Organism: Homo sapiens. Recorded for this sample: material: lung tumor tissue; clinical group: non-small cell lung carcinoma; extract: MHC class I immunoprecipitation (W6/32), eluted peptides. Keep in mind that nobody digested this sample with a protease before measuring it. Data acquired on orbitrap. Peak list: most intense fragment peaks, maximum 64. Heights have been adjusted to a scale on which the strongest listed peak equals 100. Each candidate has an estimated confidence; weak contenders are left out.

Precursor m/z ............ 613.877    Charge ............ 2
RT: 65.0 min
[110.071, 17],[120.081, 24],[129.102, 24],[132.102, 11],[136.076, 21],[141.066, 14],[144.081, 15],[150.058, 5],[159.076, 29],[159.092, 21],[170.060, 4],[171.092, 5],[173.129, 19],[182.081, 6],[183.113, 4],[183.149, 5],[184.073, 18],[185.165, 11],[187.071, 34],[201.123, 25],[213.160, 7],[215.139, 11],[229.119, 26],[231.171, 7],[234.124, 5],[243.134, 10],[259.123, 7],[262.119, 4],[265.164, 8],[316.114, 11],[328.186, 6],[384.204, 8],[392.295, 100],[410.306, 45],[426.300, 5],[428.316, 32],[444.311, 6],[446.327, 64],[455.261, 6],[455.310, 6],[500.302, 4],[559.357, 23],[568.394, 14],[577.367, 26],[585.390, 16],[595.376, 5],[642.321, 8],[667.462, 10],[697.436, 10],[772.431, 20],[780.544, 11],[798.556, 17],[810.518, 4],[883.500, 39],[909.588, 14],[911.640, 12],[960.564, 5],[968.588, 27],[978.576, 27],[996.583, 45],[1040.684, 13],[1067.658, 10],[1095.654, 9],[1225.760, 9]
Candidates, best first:
1. GEELGRLKLVL [very strong]
PTMs: none
Share of listed intensity explained: 29%
Cleavages seen: 7 of 10
From protein: 26S proteasome non-ATPase regulatory subunit 8 (PSMD8, P48556)
Location: 113-123
Precursor neutral mass: 1225.739 Da
Order not shown by the fragments: G1-E2, G5-R6, L7-K8
Peak identities:
y1: 132.102
a2: 159.076
b2: 187.071
y2-H2O: 213.160
y2: 231.171
b3: 316.114
int GRLK: 455.310
b6: 642.321
y7: 798.556
b8: 883.500
y8: 911.640
a9: 968.588
b9-H2O: 978.576
b9: 996.583
y9: 1040.684
a10: 1067.658
b10: 1095.654